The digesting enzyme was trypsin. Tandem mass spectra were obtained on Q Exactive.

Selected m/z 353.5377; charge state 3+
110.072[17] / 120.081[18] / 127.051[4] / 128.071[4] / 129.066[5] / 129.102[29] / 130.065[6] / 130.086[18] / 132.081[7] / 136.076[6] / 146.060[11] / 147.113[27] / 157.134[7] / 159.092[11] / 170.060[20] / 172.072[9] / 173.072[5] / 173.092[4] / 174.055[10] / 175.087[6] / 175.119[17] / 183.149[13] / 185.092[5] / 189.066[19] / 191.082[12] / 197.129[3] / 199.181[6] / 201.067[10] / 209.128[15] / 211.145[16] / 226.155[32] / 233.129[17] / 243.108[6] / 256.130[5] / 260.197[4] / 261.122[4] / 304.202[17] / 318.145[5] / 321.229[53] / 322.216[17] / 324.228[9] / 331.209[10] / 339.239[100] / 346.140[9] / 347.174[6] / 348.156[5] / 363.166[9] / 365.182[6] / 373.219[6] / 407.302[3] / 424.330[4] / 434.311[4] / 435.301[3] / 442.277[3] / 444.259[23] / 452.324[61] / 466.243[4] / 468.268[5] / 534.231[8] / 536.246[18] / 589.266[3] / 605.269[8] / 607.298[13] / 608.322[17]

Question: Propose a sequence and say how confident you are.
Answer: KPIIAGNW[Dioxidation]K
Confidence: fairly high
Close rivals: -

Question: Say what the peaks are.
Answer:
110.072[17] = unknown / 120.081[18] = unknown / 127.051[4] = unknown / 128.071[4] = unknown / 129.066[5] = int. AG / 129.102[29] = y1-H2O / 130.065[6] = unknown / 130.086[18] = y1-NH3 / 132.081[7] = unknown / 136.076[6] = unknown / 146.060[11] = unknown / 147.113[27] = y1 / 157.134[7] = unknown / 159.092[11] = Imm-W / 170.060[20] = unknown / 172.072[9] = int. GN / 173.072[5] = unknown / 173.092[4] = unknown / 174.055[10] = unknown / 175.087[6] = unknown / 175.119[17] = unknown / 183.149[13] = int. PI-CO / 185.092[5] = unknown / 189.066[19] = unknown / 191.082[12] = unknown / 197.129[3] = unknown / 199.181[6] = unknown / 201.067[10] = unknown / 209.128[15] = b2-NH3 / 211.145[16] = int. PI / 226.155[32] = b2 / 233.129[17] = unknown / 243.108[6] = int. AGN / 256.130[5] = unknown / 260.197[4] = unknown / 261.122[4] = unknown / 304.202[17] = unknown / 318.145[5] = unknown / 321.229[53] = b3-H2O / 322.216[17] = b3-NH3 / 324.228[9] = int. PII / 331.209[10] = unknown / 339.239[100] = b3 / 346.140[9] = unknown / 347.174[6] = y2-H2O / 348.156[5] = y2-NH3 / 363.166[9] = unknown / 365.182[6] = y2 / 373.219[6] = unknown / 407.302[3] = unknown / 424.330[4] = a4 / 434.311[4] = b4-H2O / 435.301[3] = b4-NH3 / 442.277[3] = unknown / 444.259[23] = unknown / 452.324[61] = b4 / 466.243[4] = unknown / 468.268[5] = unknown / 534.231[8] = unknown / 536.246[18] = y4 / 589.266[3] = unknown / 605.269[8] = unknown / 607.298[13] = unknown / 608.322[17] = unknown